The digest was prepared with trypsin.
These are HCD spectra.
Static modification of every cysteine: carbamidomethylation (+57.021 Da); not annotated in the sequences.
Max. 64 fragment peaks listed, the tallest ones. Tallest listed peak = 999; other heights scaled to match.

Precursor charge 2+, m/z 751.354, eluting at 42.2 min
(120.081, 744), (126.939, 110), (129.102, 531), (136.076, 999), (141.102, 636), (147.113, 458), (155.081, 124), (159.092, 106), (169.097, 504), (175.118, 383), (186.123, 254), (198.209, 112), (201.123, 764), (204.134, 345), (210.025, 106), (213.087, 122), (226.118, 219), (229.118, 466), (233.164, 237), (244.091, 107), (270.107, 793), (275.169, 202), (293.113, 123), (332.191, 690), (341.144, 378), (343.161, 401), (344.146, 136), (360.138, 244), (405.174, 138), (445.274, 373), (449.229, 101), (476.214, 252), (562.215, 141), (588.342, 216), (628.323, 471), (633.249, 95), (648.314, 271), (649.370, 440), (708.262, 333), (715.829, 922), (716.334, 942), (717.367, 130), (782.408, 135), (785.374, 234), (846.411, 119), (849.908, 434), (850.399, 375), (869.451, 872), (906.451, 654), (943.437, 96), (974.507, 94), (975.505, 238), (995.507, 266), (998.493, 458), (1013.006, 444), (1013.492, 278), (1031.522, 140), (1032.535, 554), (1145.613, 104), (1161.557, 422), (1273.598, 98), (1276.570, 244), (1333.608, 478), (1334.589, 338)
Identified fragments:
ion	m/z
y1	147.113
y2	204.134
y3	275.169
y4	332.191
y5	445.274
y7	649.370
y9	869.451
y10	998.493
y11	1161.557
y12	1276.570
y13	1333.608
y14 2+	715.829
b2	169.097
b3	226.118
b4	341.144
b6	633.249
y1-H2O	129.102
y2-H2O	186.123
a2	141.102
internal PG	155.081
internal PGD	270.107
internal YE	293.113
internal PGDYE	562.215
Imm-F	120.081
Imm-Y	136.076
y14 2+ M+1	716.334
Matches:
1. APGDYEGYGFLGAGK, very strong
Modifications: none; Elemental formula: C69H96N16O22; Theoretical neutral mass: 1500.6885 Da; Share of listed intensity explained: 56%; Bonds covered: 12 of 14; Observed mass: 1500.693 Da; Residues whose order the peaks leave open: G7-Y8, G9-F10